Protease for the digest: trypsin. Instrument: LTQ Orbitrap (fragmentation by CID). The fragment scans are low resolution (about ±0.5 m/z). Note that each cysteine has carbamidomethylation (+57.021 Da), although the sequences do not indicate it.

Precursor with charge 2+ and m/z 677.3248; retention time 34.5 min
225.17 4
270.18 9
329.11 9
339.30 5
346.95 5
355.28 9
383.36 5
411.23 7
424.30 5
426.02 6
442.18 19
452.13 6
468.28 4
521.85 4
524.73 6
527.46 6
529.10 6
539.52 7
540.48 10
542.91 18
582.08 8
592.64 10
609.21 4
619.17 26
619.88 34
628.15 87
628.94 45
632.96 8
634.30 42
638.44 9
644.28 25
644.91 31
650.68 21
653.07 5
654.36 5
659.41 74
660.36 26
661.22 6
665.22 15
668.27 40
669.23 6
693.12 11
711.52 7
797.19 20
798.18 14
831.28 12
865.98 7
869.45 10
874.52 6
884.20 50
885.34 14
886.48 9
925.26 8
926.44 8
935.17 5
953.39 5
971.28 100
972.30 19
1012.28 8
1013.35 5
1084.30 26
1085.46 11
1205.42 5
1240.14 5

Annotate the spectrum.
411.23 (y3); 468.28 (y4); 582.08 (y5); 797.19 (y7); 884.20 (y8); 971.28 (y9); 1084.30 (y10); 542.91 (y10^2+); 592.64 (y11^2+); 270.18 (b3); 644.28 (b7); 693.12 (y6-NH3); 953.39 (y9-H2O); 452.13 (b5-H2O); 926.44 (b10-NH3); 1012.28 (b11-H3PO4); 442.18 (a5); 628.15 (p-H3PO4^2+); 668.27 (p-H2O^2+); 885.34 (y8 13C); 972.30 (y9 13C); 1013.35 (b11-H3PO4 13C)

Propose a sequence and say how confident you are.
LGVLSSSQNGS[Phospho]PK (99%)

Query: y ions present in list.
y3, y4, y5, y7, y8, y9, y10 and y11.

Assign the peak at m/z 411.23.
At m/z 411.23: y3, corresponding to the last 3 residues (SPK), charge 1+.

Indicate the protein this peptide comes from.
Polyhomeotic-like protein 3 (Phc3, Q8CHP6), residues 221 to 233.

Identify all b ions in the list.
b3 and b7.